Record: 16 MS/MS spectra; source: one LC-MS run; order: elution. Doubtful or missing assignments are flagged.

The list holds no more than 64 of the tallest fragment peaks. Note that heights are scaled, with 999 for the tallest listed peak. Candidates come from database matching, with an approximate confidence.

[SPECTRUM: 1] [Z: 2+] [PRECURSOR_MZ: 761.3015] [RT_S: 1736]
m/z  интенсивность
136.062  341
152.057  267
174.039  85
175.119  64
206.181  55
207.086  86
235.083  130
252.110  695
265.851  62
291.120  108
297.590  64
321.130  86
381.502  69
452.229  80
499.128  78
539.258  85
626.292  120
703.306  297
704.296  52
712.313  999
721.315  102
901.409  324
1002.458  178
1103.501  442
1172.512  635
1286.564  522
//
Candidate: HNS[Phospho]TTSSTSSGGYR
Reliability: 0.95
Lower-ranked matches: -
Intensity explained: 72% | From protein: Abl interactor 1 (ABI1, Q8IZP0) | Location: 321-334 | Observed mass: 1520.588 Da
Fragment matches: y1 at 175.12, b2-NH3 at 235.08, b2 at 252.11, b3-H3PO4 at 321.13, y4 at 452.23, y5 at 539.26, y6 at 626.29, precursor-H3PO4^2 at 712.31, y9 at 901.41, y10 at 1002.46, y11 at 1103.50, y12-H3PO4 at 1172.51, y13-H3PO4 at 1286.56

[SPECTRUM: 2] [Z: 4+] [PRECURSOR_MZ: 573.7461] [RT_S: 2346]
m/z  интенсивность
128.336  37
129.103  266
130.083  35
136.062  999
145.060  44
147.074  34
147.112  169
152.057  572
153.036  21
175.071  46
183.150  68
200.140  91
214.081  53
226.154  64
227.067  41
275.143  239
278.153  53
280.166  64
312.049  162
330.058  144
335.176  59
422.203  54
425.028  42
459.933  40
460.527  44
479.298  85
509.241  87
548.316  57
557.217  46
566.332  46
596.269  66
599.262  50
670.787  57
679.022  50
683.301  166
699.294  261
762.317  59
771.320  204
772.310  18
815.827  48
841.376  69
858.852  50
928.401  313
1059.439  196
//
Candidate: AKS[Phospho]PISSGSGGSHMSGTSSSSGMK
Reliability: 0.95
Lower-ranked matches: -
Intensity explained: 43% | From protein: Mediator of RNA polymerase II transcription subunit 1 (MED1, Q15648) | Location: 1221-1244 | Observed mass: 2290.955 Da
Fragment matches: y1-H2O at 129.10, y1 at 147.11, b2 at 200.14, y2 at 278.15, y3 at 335.18, y4 at 422.20, b5-H3PO4 at 479.30, y5 at 509.24, b6-H3PO4 at 566.33, y6 at 596.27, y14^2 at 670.79, y7 at 683.30, y15^2 at 699.29, y17-H2O^2 at 762.32, y17^2 at 771.32, y9 at 841.38, y10 at 928.40, y11 at 1059.44

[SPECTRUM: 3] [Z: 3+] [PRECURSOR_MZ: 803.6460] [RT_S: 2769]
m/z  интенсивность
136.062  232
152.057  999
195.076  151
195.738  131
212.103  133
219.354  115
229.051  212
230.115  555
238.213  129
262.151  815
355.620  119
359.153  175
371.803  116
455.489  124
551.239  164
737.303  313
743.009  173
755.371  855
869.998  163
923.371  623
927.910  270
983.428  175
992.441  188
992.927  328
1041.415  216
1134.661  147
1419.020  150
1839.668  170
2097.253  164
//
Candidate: TQEIS[Phospho]RPNS[Phospho]PSEGEGESSDSR
Reliability: 0.55
Lower-ranked matches: TQEISRPNS[Phospho]PS[Phospho]EGEGESSDSR [0.30]; TQEIS[Phospho]RPNSPS[Phospho]EGEGESSDSR [0.05]
These differ only in where the modification sits.
From protein: Arginine-glutamic acid dipeptide repeats protein (RERE, Q9P2R6) | Location: 671-691 | Observed mass: 2407.916 Da
Fragment matches (top candidate): b2-H2O at 212.10, b2 at 230.12, y2 at 262.15, b3 at 359.15, y5 at 551.24, y7 at 737.30, y9 at 923.37, y19-H3PO4^2 at 1041.42

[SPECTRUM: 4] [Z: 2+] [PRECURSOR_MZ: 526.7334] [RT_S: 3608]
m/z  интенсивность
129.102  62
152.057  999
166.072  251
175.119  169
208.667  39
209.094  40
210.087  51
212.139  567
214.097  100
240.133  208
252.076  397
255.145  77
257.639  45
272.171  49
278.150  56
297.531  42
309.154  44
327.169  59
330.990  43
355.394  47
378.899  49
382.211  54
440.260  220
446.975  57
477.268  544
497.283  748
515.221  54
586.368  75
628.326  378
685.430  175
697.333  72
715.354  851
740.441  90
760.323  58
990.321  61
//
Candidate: GS[Phospho]LSMGPAPR
Reliability: 0.98
Lower-ranked matches: -
Intensity explained: 40% | From protein: RAS protein activator like-3 (RASAL3, Q86YV0) | Location: 840-849 | Observed mass: 1051.452 Da
Fragment matches: y1 at 175.12, b3-H3PO4 at 240.13, y2-NH3 at 255.15, y2 at 272.17, b4-H3PO4 at 327.17, y4 at 440.26, y5 at 497.28, y6 at 628.33, y7 at 715.35

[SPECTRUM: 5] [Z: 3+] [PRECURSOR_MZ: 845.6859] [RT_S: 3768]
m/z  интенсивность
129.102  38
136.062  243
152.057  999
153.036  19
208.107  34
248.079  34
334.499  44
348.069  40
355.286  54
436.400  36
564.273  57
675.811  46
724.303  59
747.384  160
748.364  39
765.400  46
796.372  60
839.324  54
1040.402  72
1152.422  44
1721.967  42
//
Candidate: KLDFNS[Phospho]PGGSSPVENSDC[Carbamidomethyl]STNSR
Reliability: 0.25
Lower-ranked matches: KLDFNSPGGSS[Phospho]PVENSDC[Carbamidomethyl]STNSR [0.25]; KLDFNSPGGS[Phospho]SPVENSDC[Carbamidomethyl]STNSR [0.05]
These differ only in where the modification sits.
Observed mass: 2534.036 Da
Fragment matches (top candidate): y5 at 564.27, y6 at 724.30, y7 at 839.32, y9 at 1040.40, y10-NH3 at 1152.42

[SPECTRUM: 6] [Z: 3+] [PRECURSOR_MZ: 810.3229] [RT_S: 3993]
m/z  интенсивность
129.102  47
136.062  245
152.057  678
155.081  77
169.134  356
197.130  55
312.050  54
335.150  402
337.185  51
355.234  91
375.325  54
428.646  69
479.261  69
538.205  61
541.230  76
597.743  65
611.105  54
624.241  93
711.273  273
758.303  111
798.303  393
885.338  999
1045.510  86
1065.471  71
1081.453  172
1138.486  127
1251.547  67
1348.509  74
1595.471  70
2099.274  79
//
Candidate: DLLHS[Phospho]EGSENEGPVSSSSSDC[Carbamidomethyl]R
Reliability: 0.45
Lower-ranked matches: DLLHSEGS[Phospho]ENEGPVSSSSSDC[Carbamidomethyl]R [0.45]
These differ only in where the modification sits.
From protein: Serine/threonine-protein phosphatase 4 regulatory subunit 2 (PPP4R2, Q9NY27) | Location: 357-378 | Observed mass: 2427.947 Da
Fragment matches (top candidate): int. GP at 155.08, int. PV-CO at 169.13, int. PV at 197.13, y2 at 335.15, b4 at 479.26, y10^2 at 541.23, y5 at 624.24, y6 at 711.27, y7 at 798.30, y8 at 885.34, y10 at 1081.45, y11 at 1138.49, b12 at 1348.51

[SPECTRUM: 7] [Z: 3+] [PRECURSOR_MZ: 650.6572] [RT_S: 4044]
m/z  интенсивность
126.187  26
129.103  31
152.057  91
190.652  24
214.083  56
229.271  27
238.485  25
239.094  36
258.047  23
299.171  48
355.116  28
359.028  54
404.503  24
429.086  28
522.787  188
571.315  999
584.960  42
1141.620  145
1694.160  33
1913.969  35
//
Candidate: SSGLST[Phospho]PVPPSAGHLAHVR
Reliability: 0.20
Lower-ranked matches: S[Phospho]SGLSTPVPPSAGHLAHVR [0.20]; SS[Phospho]GLSTPVPPSAGHLAHVR [0.10]; SSGLS[Phospho]TPVPPSAGHLAHVR [0.10]
These differ only in where the modification sits.
Observed mass: 1948.950 Da
Fragment matches (top candidate): b3-H2O at 214.08, y10^2 at 522.79, y11^2 at 571.32, y11 at 1141.62

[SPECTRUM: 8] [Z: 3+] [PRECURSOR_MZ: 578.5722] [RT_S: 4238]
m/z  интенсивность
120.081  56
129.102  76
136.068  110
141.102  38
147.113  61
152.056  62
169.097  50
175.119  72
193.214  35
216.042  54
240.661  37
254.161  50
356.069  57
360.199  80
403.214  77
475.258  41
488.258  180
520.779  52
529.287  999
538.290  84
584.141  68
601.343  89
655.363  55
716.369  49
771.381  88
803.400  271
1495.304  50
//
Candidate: ENDY[Phospho]ESISDLQQGR
Reliability: 0.80
Lower-ranked matches: ENDYES[Phospho]ISDLQQGR [0.05]
These differ only in where the modification sits.
From protein: Phosphoprotein associated with glycosphingolipid-enriched microdomains 1 (PAG1, Q9NWQ8) | Location: 414-427 | Observed mass: 1732.695 Da
Fragment matches (top candidate): y1 at 175.12, Imm-Y(ph) at 216.04, y3 at 360.20, y4 at 488.26, b4-H2O at 584.14, y5 at 601.34, y6 at 716.37, y7 at 803.40

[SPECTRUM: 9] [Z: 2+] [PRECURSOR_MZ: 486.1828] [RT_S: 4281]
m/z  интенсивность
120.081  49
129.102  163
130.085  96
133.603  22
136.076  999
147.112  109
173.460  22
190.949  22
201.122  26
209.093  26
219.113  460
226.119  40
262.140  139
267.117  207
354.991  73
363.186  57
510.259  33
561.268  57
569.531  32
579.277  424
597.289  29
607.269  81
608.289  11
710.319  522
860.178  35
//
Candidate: YMS[Phospho]FTDK
Reliability: 0.99
Lower-ranked matches: -
Intensity explained: 75% | From protein: Serine/threonine-protein kinase PAK 1 (PAK1, Q13153) | Location: 142-148 | Observed mass: 970.351 Da
Fragment matches: Imm-F at 120.08, y1-H2O at 129.10, y1-NH3 at 130.09, Imm-Y at 136.08, y1 at 147.11, y2 at 262.14, a2 at 267.12, y3 at 363.19, y4 at 510.26, y5-H3PO4 at 579.28, y6-H3PO4 at 710.32

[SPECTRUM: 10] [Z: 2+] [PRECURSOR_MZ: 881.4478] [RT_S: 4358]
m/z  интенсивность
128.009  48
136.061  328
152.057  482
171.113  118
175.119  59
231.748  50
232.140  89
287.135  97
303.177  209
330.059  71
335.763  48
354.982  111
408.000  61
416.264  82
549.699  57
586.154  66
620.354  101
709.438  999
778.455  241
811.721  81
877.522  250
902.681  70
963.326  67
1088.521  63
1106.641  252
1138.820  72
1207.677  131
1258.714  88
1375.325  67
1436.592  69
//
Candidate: AVTGQTTQVS[Phospho]PPVIAGR
Reliability: 0.99
Lower-ranked matches: -
Intensity explained: 56% | From protein: Protein lin-54 homolog (LIN54, Q6MZP7) | Location: 255-271 | Observed mass: 1760.881 Da
Fragment matches: b2 at 171.11, y1 at 175.12, y2 at 232.14, int. TGQ at 287.14, y3 at 303.18, y4 at 416.26, y7 at 709.44, y8-H3PO4 at 778.46, y9-H3PO4 at 877.52, y11-H3PO4 at 1106.64, y12-H3PO4 at 1207.68

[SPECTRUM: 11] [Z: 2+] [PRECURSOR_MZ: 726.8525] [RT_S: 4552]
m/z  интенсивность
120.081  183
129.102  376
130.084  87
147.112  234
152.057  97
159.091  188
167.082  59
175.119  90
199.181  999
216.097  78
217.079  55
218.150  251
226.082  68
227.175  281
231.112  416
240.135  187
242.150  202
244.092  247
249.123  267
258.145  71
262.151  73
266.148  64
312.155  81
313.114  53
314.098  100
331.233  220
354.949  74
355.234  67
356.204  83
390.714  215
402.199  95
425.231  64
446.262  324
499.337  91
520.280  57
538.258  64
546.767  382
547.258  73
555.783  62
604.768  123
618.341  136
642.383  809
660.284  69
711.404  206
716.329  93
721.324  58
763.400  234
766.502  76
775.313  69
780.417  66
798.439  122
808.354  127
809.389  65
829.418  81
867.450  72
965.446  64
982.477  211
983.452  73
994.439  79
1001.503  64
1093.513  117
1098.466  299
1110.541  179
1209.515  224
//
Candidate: LLQDSSS[Phospho]PVDLAK
Reliability: 0.99
Lower-ranked matches: -
Intensity explained: 52% | From protein: Nuclear receptor coactivator 2 (NCOA2, Q15596) | Location: 693-705 | Observed mass: 1451.690 Da
Fragment matches: y1-H2O at 129.10, y1-NH3 at 130.08, y1 at 147.11, a2 at 199.18, int. QD-CO at 216.10, y2 at 218.15, b2 at 227.18, int. LQ at 242.15, int. QD at 244.09, int. PVD at 312.16, y3 at 331.23, b3 at 355.23, y7-H3PO4^2 at 356.20, y4 at 446.26, y11-H2O^2 at 604.77, y6 at 642.38, y7-H3PO4 at 711.40, y8-H3PO4 at 798.44, y7 at 809.39, y9 at 983.45, y10 at 1098.47, y11-NH3 at 1209.52

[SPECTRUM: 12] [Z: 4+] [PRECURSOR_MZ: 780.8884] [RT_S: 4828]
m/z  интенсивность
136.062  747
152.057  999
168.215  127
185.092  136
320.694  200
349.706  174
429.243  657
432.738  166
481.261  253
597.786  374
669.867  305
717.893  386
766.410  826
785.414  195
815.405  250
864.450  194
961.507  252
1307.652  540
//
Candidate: VKEVHDELEDLPSPPPPLS[Phospho]PPPTTSPHK
Reliability: 0.60
Lower-ranked matches: -
Observed mass: 3119.524 Da
Fragment matches: int. PS at 185.09, y8^2 at 432.74, y9^2 at 481.26, b10^2 at 597.79, y14-H3PO4^2 at 717.89, y15-H3PO4^2 at 766.41, y15^2 at 815.41, y8 at 864.45, y9 at 961.51, b11 at 1307.65

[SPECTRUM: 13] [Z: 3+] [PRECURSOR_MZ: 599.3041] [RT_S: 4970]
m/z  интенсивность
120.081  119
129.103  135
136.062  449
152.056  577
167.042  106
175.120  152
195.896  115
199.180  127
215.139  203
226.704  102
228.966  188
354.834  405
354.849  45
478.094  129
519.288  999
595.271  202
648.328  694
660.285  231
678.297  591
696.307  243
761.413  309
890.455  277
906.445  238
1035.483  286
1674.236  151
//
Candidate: RAT[Phospho]ISSPLELEGTVSR
Reliability: 0.35
Lower-ranked matches: RATISS[Phospho]PLELEGTVSR [0.35]; RATIS[Phospho]SPLELEGTVSR [0.20]
These differ only in where the modification sits.
From protein: BLOC-1-related complex subunit 6 (BORCS6, Q96GS4) | Location: 194-209 | Observed mass: 1794.890 Da
Fragment matches (top candidate): y1 at 175.12, y5 at 519.29, y6 at 648.33, b6-H2O at 678.30, b6 at 696.31, y7 at 761.41, y8 at 890.46, b8 at 906.45, b9 at 1035.48

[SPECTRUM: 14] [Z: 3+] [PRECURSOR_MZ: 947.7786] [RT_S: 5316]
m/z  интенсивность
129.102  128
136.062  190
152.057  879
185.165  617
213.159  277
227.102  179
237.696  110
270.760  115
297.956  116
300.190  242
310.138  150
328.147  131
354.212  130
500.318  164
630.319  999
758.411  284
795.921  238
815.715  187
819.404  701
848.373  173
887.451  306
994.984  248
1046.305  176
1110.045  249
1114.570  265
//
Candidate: LVSPETEASEES[Phospho]LQFNLEKPATGER
Reliability: 0.35
Lower-ranked matches: LVSPETEAS[Phospho]EESLQFNLEKPATGER [0.30]; LVSPET[Phospho]EASEESLQFNLEKPATGER [0.15]; LVS[Phospho]PETEASEESLQFNLEKPATGER [0.10]
These differ only in where the modification sits.
From protein: TP53-binding protein 1 (TP53BP1, Q12888) | Location: 991-1015 | Observed mass: 2840.314 Da
Fragment matches (top candidate): a2 at 185.17, b2 at 213.16, int. PE at 227.10, b3 at 300.19, int. PET-H2O at 310.14, int. PET at 328.15, y6 at 630.32, y7 at 758.41, y8 at 887.45, y10 at 1114.57

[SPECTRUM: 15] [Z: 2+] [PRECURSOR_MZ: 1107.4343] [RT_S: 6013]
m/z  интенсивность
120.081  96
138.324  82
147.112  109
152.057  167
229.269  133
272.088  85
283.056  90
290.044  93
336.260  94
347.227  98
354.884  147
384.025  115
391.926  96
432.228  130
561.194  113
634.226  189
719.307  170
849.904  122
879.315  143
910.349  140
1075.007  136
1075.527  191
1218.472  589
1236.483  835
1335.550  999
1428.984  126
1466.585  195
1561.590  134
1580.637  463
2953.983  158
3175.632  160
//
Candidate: DSSSQENMVEDC[Carbamidomethyl]LY[Phospho]ETVK
Reliability: 0.90
Lower-ranked matches: -
Intensity explained: 61% | From protein: Phosphoprotein associated with glycosphingolipid-enriched microdomains 1 (PAG1, Q9NWQ8) | Location: 168-185 | Observed mass: 2212.854 Da
Fragment matches: y1 at 147.11, b3-H2O at 272.09, y3 at 347.23, b6 at 634.23, y5 at 719.31, b8 at 879.32, y9-H2O at 1218.47, y9 at 1236.48, y10 at 1335.55, y11 at 1466.59, y12 at 1580.64

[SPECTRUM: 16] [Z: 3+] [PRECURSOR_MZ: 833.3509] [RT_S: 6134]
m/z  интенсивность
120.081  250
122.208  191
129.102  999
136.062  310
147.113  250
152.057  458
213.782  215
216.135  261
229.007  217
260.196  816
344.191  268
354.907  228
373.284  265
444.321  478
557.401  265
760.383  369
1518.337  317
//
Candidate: SKQSETVDQNS[Phospho]DS[Phospho]DEMLAILK
Reliability: 0.70
Lower-ranked matches: SKQS[Phospho]ETVDQNSDS[Phospho]DEMLAILK [0.05]
These differ only in where the modification sits.
Observed mass: 2497.031 Da
Fragment matches (top candidate): y1-H2O at 129.10, y1 at 147.11, b2 at 216.14, y2 at 260.20, b3 at 344.19, y3 at 373.28, y4 at 444.32, y5 at 557.40, b7 at 760.38

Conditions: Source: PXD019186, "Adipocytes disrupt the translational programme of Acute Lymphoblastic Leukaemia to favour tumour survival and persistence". This sample is of Homo sapiens origin. The sample: strain: Nalm-6; material: leukaemia cells isolated from co-culture; health: acute lymphoblastic leukaemia; medium: RPMI 1640 with 10% FBS; extract: phosphopeptides (TiO2 enrichment). Proteolysis: trypsin. Acquisition was done on Q Exactive.